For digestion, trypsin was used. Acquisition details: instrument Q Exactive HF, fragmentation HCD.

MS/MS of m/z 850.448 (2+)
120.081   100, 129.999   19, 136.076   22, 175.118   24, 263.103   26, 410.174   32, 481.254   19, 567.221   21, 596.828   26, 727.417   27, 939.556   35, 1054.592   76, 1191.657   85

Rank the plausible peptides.
FDFVHDLVLYLYR
Probability: 99%

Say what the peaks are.
immonium F	120.081
immonium Y	136.076
y1	175.118
b2	263.103
b3	410.174
y5	727.417
y7	939.556
y8	1054.592
y9	1191.657

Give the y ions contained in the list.
y1, y5, y7, y8 and y9.

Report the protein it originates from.
Clathrin heavy chain 1 (CLTC, Q00610), residues 781 to 793.